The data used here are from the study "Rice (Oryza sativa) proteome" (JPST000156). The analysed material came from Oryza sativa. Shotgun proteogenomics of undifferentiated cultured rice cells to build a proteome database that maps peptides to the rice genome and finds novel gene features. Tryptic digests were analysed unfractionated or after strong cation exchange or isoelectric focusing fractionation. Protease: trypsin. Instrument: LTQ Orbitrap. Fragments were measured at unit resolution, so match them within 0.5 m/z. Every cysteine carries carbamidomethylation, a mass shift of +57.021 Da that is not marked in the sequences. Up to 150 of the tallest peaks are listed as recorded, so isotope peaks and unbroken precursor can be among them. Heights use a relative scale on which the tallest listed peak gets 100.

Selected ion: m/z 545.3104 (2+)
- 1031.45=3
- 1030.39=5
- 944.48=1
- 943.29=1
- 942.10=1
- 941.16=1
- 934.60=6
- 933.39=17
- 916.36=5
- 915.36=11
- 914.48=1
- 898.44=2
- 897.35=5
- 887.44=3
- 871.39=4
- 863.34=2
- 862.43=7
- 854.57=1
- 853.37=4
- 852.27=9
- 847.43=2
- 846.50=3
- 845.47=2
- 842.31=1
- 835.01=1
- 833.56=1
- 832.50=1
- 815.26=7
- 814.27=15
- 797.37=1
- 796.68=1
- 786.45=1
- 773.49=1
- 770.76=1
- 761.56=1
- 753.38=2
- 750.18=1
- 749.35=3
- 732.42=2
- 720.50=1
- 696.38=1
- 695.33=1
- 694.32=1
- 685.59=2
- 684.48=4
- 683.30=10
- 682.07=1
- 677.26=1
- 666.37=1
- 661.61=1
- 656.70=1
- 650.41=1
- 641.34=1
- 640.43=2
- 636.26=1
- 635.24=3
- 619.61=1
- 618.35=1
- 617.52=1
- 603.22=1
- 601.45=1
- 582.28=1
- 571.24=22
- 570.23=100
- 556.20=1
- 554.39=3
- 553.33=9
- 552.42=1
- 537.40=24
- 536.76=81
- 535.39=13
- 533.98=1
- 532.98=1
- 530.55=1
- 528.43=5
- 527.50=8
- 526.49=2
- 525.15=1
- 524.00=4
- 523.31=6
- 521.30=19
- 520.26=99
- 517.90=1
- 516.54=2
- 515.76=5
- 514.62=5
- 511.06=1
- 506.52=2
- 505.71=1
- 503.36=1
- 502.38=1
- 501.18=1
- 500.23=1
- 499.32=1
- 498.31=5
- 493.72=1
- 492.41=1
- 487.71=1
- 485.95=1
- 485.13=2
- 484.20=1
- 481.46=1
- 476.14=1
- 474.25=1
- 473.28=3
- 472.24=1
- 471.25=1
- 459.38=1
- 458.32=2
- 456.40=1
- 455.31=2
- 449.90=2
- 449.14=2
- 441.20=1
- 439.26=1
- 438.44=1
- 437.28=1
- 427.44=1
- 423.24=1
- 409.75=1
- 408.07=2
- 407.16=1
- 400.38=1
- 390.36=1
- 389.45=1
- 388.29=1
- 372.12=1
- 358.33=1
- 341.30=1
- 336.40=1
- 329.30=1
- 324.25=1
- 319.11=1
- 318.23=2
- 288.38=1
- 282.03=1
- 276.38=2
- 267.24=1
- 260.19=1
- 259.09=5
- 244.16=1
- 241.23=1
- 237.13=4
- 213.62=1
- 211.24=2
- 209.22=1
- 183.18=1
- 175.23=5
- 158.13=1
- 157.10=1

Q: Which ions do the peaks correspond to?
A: 520.26 -> y4+ | 635.24 -> y5+ | 318.23 -> y5++ | 749.35 -> y6+ | 862.43 -> y7+ | 933.39 -> y8+ | 570.23 -> b5+ | 683.30 -> b6+ | 814.27 -> b7+ | 915.36 -> b8+ | 259.09 -> y2-NH3+ | 553.33 -> b5-NH3+ | 897.35 -> b8-H2O+ | 887.44 -> a8+ | 521.30 -> y4+ iso1 | 554.39 -> b5-NH3+ iso1 | 571.24 -> b5+ iso1 | 636.26 -> y5+ iso1 | 684.48 -> b6+ iso1 | 750.18 -> y6+ iso1 | 815.26 -> b7+ iso1 | 863.34 -> y7+ iso1 | 898.44 -> b8-H2O+ iso1

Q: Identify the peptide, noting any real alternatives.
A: RAINDLMTR - 99%

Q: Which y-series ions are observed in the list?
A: y4, y5, y6, y7 and y8.

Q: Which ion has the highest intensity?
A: That peak, m/z 570.23, is b5+: the first 5 residues (RAIND), charge 1+.